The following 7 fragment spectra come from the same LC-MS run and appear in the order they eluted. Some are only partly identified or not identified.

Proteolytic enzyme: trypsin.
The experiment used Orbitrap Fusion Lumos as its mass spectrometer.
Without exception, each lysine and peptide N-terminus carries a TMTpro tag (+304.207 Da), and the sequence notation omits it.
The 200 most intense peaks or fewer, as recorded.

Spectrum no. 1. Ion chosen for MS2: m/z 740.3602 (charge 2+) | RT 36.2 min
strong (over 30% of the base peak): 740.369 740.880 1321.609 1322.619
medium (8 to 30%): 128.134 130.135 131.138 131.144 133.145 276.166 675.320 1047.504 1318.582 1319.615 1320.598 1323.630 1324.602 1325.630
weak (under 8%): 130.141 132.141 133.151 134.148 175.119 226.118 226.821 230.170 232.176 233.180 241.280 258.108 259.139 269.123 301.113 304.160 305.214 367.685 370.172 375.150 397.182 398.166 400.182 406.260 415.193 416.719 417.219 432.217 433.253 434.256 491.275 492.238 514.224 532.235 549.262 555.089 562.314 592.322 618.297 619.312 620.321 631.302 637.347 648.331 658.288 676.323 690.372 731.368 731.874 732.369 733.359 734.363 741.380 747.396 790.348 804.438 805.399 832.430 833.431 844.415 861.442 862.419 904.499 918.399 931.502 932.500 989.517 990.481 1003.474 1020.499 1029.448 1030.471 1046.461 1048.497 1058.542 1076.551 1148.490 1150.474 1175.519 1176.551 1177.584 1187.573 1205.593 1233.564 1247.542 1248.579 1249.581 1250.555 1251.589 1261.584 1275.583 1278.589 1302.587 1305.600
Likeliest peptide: EQQN(+0.98)GWQER (prob. 99%)
Modified residues: deamidation on N4 | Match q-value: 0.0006 | Order not fixed by the main ion series: none
Peak identities: y1 175.119 | y2 304.160 | y3 432.217 | y4 618.297 | y5 675.320 | y6 790.348 | y7 918.399 | y8 1046.461 | b1 434.256 | b2 562.314 | b3 690.372 | b4 805.399 | b5 862.419 | b7 1176.551 | b8 1305.600 | y3-NH3 415.193 | y5-NH3 658.288 | b5-H2O 844.415 | a1 406.260 | tag ion 305.214 | tag reporter 128.134 | tag reporter 130.135 | tag reporter 130.141 | tag reporter 131.138 | tag reporter 131.144 | tag reporter 132.141 | tag reporter 133.145 | tag reporter 133.151 | tag reporter 134.148 | y5+i 676.323

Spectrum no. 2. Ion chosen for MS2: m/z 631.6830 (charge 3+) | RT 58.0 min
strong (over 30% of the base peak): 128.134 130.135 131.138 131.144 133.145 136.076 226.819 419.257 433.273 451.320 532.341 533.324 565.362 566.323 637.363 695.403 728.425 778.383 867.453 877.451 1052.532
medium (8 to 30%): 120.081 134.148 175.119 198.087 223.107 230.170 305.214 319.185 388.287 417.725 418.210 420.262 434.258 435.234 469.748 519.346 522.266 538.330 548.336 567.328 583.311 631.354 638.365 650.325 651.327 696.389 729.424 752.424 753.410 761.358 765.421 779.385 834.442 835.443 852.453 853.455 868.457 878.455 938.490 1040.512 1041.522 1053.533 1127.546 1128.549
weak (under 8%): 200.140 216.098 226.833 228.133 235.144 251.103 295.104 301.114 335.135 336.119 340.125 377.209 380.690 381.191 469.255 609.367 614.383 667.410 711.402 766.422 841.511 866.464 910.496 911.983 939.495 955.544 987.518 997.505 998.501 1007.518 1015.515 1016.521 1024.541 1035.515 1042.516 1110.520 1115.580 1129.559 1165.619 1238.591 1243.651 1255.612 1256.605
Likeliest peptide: Q(+0.98)VYGNANLYNK (prob. 75%); alternatively QVYGN(+0.98)ANLYNK (prob. 20%)
The site of the modification is ambiguous.
Peak identities (best match): y1 451.320 | y2 565.362 | y3 728.425 | y4 841.511 | y5 955.544 | b1 434.258 | b2 533.324 | b3 696.389 | b4 753.410 | b5 867.453 | b6 938.490 | b7 1052.532 | b8 1165.619 | y2-NH3 548.336 | y3-NH3 711.402 | b7-NH3 1035.515 | a6 910.496 | a7 1024.541 | internal YGN 335.135 | imm. Y 136.076 | tag ion 305.214 | tag reporter 128.134 | tag reporter 130.135 | tag reporter 131.138 | tag reporter 131.144 | tag reporter 133.145 | tag reporter 134.148 | y3+i 729.424 | b5+i 868.457 | b6+i 939.495 | b7+i 1053.533

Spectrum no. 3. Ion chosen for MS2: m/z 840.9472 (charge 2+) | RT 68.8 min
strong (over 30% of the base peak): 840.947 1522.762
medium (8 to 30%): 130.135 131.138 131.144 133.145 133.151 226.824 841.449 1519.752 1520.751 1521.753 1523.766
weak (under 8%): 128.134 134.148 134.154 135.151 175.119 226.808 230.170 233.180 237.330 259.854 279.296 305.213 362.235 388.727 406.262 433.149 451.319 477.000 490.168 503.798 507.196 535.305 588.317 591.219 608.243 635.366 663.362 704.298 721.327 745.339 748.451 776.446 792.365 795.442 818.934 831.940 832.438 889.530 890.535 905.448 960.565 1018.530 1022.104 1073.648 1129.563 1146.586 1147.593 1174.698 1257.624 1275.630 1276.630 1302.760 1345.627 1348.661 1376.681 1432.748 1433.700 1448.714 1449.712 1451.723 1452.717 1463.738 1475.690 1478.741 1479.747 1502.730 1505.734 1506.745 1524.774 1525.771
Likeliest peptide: TEQIAR(+0.98)AQTDSR (prob. 30%)
Peak identities: y1 175.119 | y8 905.448 | y9 1018.530 | y10 1146.586 | y11 1275.630 | b1 406.262 | b2 535.305 | b3 663.362 | b4 776.446 | y10-NH3 1129.563 | y11-H2O 1257.624 | a3 635.366 | a4 748.451 | prec-H2O²⁺ 831.940 | prec²⁺ 840.947 | tag ion 305.213 | tag reporter 128.134 | tag reporter 130.135 | tag reporter 131.138 | tag reporter 131.144 | tag reporter 133.145 | tag reporter 133.151 | tag reporter 134.148 | tag reporter 134.154 | tag reporter 135.151 | prec-H2O²⁺+i 832.438 | prec²⁺+i 841.449 | y10+i 1147.593 | y11+i 1276.630

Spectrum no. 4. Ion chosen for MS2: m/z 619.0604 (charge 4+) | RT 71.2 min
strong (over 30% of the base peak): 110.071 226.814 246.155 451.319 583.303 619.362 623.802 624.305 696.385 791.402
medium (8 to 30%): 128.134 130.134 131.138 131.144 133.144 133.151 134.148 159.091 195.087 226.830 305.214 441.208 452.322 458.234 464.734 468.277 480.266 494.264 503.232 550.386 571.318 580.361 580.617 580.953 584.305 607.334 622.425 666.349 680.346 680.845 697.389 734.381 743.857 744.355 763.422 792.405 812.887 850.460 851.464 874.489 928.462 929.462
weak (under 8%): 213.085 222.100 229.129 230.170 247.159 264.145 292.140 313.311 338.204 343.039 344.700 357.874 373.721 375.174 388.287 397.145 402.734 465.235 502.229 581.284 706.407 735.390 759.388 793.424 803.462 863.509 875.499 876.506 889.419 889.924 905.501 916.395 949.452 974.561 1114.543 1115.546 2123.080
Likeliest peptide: YDLPGHSGDIWHGYLPDAR (prob. 99%)
Modified residues: only the fixed ones | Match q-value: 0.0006 | Order not fixed by the main ion series: P4-G5, S7-D9, P16-D17, A18-R19
Peak identities: y2 246.155 | y4 458.234 | y5 571.318 | y6 734.381 | y7 791.402 | y8 928.462 | y8²⁺ 464.734 | y9 1114.543 | y13²⁺ 743.857 | y16²⁺ 889.419 | b1 468.277 | b2 583.303 | b3 696.385 | b5 850.460 | b6²⁺ 494.264 | b9²⁺ 623.802 | b10²⁺ 680.346 | b13³⁺ 580.617 | y2-NH3 229.129 | y4-NH3 441.208 | internal GH 195.087 | internal PD 213.085 | internal PGH 292.140 | internal HSGD 397.145 | imm. H 110.071 | imm. W 159.091 | tag ion 305.214 | tag reporter 128.134 | tag reporter 130.134 | tag reporter 131.138 | tag reporter 131.144 | tag reporter 133.144 | tag reporter 133.151 | tag reporter 134.148 | y2+i 247.159 | y8²⁺+i 465.235 | b13³⁺+i 580.953 | b13³⁺+2i 581.284 | b2+i 584.305 | b9²⁺+i 624.305 | b10²⁺+i 680.845 | b3+i 697.389 | y6+i 735.390 | y13²⁺+i 744.355 | y7+i 792.405 | b5+i 851.464 | y16²⁺+i 889.924 | y8+i 929.462 | y9+i 1115.546

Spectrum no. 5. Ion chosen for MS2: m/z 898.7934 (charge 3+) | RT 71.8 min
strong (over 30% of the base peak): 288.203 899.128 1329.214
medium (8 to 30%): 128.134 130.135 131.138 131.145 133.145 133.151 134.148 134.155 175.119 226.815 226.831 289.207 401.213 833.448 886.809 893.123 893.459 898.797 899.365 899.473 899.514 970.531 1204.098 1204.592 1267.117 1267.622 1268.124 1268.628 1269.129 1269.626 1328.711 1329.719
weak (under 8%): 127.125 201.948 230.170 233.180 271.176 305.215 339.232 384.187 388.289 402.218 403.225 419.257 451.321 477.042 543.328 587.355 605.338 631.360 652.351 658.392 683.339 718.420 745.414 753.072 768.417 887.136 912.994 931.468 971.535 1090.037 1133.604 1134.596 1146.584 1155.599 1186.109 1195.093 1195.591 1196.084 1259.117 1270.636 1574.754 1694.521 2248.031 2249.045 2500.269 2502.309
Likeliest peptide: NWIDKEEYPQSAAIDLR and a calcium ion in place of two protons (+37.947 Da), position not fixed by the fragments (prob. 90%)
Peak identities: y1 175.119 | y2 288.203 | y5 587.355 | y6 658.392 | y7 745.414 | y9 970.531 | y10 1133.604 | y13²⁺ 931.468 | b1 419.257 | b2 605.338 | b3 718.420 | b4 833.448 | b13²⁺ 1090.037 | b14²⁺ 1146.584 | b15²⁺ 1204.098 | y2-NH3 271.176 | b15-H2O²⁺ 1195.093 | prec-NH3³⁺ 893.123 | prec³⁺ 898.797 | internal PQSA 384.187 | tag ion 305.215 | tag reporter 127.125 | tag reporter 128.134 | tag reporter 130.135 | tag reporter 131.138 | tag reporter 131.145 | tag reporter 133.145 | tag reporter 133.151 | tag reporter 134.148 | tag reporter 134.155 | y2+i 289.207 | prec-NH3³⁺+i 893.459 | prec³⁺+i 899.128 | y9+i 971.535 | b15-H2O²⁺+i 1195.591 | b15-H2O²⁺+2i 1196.084 | b15²⁺+i 1204.592

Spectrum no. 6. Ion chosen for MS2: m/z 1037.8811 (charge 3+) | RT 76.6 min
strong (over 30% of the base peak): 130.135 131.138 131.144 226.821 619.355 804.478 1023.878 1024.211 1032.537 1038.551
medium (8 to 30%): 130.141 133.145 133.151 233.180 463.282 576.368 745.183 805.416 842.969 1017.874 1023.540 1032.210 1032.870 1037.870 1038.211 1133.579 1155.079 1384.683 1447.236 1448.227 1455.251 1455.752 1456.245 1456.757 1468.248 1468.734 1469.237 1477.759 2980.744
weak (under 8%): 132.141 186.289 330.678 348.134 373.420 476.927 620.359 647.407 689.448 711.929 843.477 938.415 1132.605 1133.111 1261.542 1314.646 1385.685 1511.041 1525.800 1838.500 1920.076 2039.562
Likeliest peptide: GTLIDGKEFDN(+0.98)SYTRGEPLSFR (prob. 55%); alternatively GTLIDGKEFDNSYTRGEPLSFR selected as M+1 (prob. 35%)
The extra dalton could be deamidation or an isotope peak.
Peak identities (best match): y5 619.355 | y7 805.416 | b2 463.282 | b3 576.368 | b4 689.448 | b5 804.478 | b7²⁺ 647.407 | b8²⁺ 711.929 | b10²⁺ 842.969 | prec-NH3³⁺ 1032.210 | prec³⁺ 1037.870 | tag reporter 130.135 | tag reporter 130.141 | tag reporter 131.138 | tag reporter 131.144 | tag reporter 132.141 | tag reporter 133.145 | tag reporter 133.151 | y5+i 620.359 | b10²⁺+i 843.477 | prec-NH3³⁺+i 1032.537 | prec-NH3³⁺+2i 1032.870 | prec³⁺+i 1038.211 | prec³⁺+2i 1038.551

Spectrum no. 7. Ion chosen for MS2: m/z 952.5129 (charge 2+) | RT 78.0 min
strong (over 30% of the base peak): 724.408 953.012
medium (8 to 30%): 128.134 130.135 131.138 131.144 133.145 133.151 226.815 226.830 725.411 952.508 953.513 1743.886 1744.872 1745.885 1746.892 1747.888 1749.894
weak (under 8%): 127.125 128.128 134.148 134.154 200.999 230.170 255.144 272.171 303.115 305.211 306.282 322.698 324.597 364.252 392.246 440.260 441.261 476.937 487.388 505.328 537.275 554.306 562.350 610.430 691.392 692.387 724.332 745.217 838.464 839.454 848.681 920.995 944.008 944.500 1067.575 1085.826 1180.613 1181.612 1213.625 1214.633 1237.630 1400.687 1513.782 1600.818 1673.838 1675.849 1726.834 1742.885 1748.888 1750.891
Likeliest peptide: SLGQ(+0.98)FNLDGINPAPR (prob. 99%)
Modified residues: deamidation on Q4 | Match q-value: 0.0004 | Order not fixed by the main ion series: N6-D8, P12-A13, P14-R15
Peak identities: y2 272.171 | y4 440.260 | y5 554.306 | y7 724.408 | y11 1213.625 | b1 392.246 | b2 505.328 | b3 562.350 | b4 691.392 | b5 838.464 | b8 1180.613 | b9 1237.630 | y2-NH3 255.144 | y5-NH3 537.275 | a1 364.252 | prec²⁺ 952.508 | tag ion 305.211 | tag reporter 127.125 | tag reporter 128.128 | tag reporter 128.134 | tag reporter 130.135 | tag reporter 131.138 | tag reporter 131.144 | tag reporter 133.145 | tag reporter 133.151 | tag reporter 134.148 | tag reporter 134.154 | y4+i 441.261 | y7+i 725.411 | b8+i 1181.612